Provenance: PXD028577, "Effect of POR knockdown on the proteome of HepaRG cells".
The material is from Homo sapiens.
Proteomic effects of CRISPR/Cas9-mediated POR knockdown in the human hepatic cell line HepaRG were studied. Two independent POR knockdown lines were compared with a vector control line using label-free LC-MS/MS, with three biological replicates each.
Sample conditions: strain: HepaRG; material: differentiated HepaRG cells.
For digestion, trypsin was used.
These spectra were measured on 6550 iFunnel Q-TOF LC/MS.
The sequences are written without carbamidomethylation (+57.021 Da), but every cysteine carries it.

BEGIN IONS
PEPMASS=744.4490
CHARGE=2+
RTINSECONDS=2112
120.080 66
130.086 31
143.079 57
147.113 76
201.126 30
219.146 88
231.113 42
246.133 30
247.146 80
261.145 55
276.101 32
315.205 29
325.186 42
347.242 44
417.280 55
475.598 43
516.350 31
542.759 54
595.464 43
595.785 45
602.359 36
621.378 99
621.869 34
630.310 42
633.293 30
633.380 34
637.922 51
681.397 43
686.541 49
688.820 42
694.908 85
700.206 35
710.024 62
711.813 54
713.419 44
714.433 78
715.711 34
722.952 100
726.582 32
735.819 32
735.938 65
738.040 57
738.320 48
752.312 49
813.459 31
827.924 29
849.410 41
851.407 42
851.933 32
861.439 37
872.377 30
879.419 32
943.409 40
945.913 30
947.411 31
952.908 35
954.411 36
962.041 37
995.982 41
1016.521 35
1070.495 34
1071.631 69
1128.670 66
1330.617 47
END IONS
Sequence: VFIGNLNTLVVK[Carbamyl]K
Probability correct: 0.85
Modifications: carbamylation on K12 | Formula: C69H118N18O18 | Calculated monoisotopic mass: 1486.8871 Da | Error: -2.5 ppm | Explained intensity: 27% | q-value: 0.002 | Observed mass: 1486.883 Da
Ions assigned: y1 = 147.113, y3 = 417.280, y4 = 516.350, y10 = 1128.670, y11++ = 621.378, y12++ = 694.908, b2 = 247.146, b10 = 1071.631, y1-NH3 = 130.086, a2 = 219.146, p-NH3++ = 735.938, F immonium = 120.080